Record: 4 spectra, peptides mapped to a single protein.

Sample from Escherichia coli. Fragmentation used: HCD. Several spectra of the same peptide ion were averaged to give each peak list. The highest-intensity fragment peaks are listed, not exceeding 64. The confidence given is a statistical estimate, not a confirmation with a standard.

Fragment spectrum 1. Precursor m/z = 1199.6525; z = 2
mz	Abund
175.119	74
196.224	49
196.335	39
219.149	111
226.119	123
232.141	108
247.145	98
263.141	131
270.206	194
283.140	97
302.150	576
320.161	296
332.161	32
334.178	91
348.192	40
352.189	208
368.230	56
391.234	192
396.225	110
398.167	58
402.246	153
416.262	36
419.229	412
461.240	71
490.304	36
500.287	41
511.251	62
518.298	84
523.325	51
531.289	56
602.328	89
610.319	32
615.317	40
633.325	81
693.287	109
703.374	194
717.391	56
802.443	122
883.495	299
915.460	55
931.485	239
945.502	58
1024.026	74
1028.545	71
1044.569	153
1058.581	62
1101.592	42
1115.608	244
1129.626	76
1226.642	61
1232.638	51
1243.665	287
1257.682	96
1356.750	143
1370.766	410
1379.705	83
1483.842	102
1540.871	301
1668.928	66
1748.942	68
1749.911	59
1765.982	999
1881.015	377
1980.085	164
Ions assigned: y1 at 175.119 | int FV-CO at 219.149 | int PQ at 226.119 | y2 at 232.141 | int FV at 247.145 | int PQG at 283.140 | b3-H2O at 302.150 | b3 at 320.161 | int TFV at 348.192 | a4 at 391.234 | int PQGI at 396.225 | int DPQG at 398.167 | y4 at 402.246 | b4 at 419.229 | int FVVD at 461.240 | a5 at 490.304 | b5-H2O at 500.287 | b5 at 518.298 | int PQGII[Methyl] at 523.325 | y5 at 531.289 | y6 at 602.328 | b6-H2O at 615.317 | b6 at 633.325 | y7 at 703.374 | y8 at 802.443 | y17++ at 883.495 | b9 at 915.460 | y9 at 931.485 | b10 at 1028.545 | y10 at 1044.569 | y11 at 1115.608 | y12-NH3 at 1226.642 | y12 at 1243.665 | y13 at 1370.766 | y14 at 1483.842 | y15 at 1540.871 | y16 at 1668.928 | y17-NH3 at 1748.942 | y17 at 1765.982 | y18 at 1881.015 | y19 at 1980.085
Peptide matches:
#1 ATFVVDPQGII[Methyl]QAIEVTAEGIGR	very strong

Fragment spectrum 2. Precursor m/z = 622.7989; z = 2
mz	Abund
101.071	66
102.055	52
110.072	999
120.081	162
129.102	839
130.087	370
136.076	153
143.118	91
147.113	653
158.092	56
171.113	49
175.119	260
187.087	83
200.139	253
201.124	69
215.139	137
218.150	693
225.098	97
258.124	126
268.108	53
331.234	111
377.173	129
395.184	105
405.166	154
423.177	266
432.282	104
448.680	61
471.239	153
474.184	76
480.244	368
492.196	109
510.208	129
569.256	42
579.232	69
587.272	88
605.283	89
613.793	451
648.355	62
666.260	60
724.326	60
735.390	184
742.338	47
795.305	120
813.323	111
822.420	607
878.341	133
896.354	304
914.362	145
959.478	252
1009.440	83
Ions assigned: Imm-E at 102.055 | Imm-H at 110.072 | y1-H2O at 129.102 | y1-NH3 at 130.087 | y1 at 147.113 | y2-H2O at 200.139 | y2-NH3 at 201.124 | int TI at 215.139 | y2 at 218.150 | int HS at 225.098 | a2 at 258.124 | b2-H2O at 268.108 | y3 at 331.234 | a3 at 395.184 | b3-H2O at 405.166 | b3 at 423.177 | y4 at 432.282 | b8-H2O++ at 448.680 | y9-H2O++ at 471.239 | y9++ at 480.244 | b4-H2O at 492.196 | b4 at 510.208 | b5-H2O at 579.232 | parent-H2O++ at 613.793 | y6 at 648.355 | b6-H2O at 666.260 | y7 at 735.390 | b7-H2O at 795.305 | b7 at 813.323 | y8 at 822.420 | b8-H2O at 896.354 | b8 at 914.362 | y9 at 959.478 | b9-H2O at 1009.440
Peptide matches:
#1 [Formyl]-AWHSSSETIAK	very strong

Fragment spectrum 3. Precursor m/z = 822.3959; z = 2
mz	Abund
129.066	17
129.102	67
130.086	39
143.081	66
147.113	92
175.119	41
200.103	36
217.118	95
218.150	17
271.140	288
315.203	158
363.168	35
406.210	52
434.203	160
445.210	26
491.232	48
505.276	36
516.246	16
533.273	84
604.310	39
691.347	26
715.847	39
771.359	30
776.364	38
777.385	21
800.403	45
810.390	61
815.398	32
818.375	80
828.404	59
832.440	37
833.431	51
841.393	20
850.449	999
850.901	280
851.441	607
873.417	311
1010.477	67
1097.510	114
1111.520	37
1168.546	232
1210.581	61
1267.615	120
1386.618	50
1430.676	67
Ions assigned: y1-H2O at 129.102 | y1-NH3 at 130.086 | b2 at 143.081 | y1 at 147.113 | y2 at 218.150 | b3 at 271.140 | y3 at 315.203 | int AQY at 363.168 | a4 at 406.210 | b4 at 434.203 | a5 at 505.276 | b5-NH3 at 516.246 | b5 at 533.273 | b6 at 604.310 | b7 at 691.347 | a8 at 800.403 | b8-H2O at 810.390 | b8 at 828.404 | b11 at 1111.520 | b12 at 1210.581
Peptide matches:
#1 AAQYVASHPGEVC[Oxidation]PAK	very strong

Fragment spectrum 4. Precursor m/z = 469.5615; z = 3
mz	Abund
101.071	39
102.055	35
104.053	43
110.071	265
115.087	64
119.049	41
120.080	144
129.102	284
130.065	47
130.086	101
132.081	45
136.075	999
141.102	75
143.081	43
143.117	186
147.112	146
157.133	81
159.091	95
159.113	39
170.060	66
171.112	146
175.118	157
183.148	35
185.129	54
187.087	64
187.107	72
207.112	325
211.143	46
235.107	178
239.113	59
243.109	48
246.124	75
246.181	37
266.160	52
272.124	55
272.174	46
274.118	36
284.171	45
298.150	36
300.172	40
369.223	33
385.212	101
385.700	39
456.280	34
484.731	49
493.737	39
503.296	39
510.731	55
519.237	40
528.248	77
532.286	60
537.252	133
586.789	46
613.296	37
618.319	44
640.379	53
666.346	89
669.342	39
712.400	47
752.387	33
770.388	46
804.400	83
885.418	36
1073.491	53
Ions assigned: Imm-H at 110.071 | Imm-F at 120.080 | y1-H2O at 129.102 | y1-NH3 at 130.086 | Imm-Y at 136.075 | int AV-CO at 143.117 | y1 at 147.112 | int VS-CO at 159.113 | int AV at 171.112 | int VS at 187.107 | a2 at 207.112 | b2 at 235.107 | int TH at 239.113 | y2-H2O at 266.160 | y2 at 284.171 | y6++ at 385.700 | y8-H2O++ at 484.731 | y8++ at 493.737 | y9-H2O++ at 528.248 | y4 at 532.286 | y9++ at 537.252 | y10++ at 586.789 | y11-H2O++ at 613.296 | y5 at 669.342 | y6-H2O at 752.387 | y6 at 770.388 | y7 at 885.418 | y9 at 1073.491
Peptide matches:
#1 YAVSTDTHFTHK	very strong

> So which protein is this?
Alkyl hydroperoxide reductase C (ahpC, P0AE08).

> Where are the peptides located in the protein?
YAVSTDTHFTHK (69-80), AWHSSSETIAK (81-91), ATFVVDPQGIIQAIEVTAEGIGR (121-143), AAQYVASHPGEVCPAK (154-169).

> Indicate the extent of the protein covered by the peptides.
covered=62; length=187 residues; coverage=33%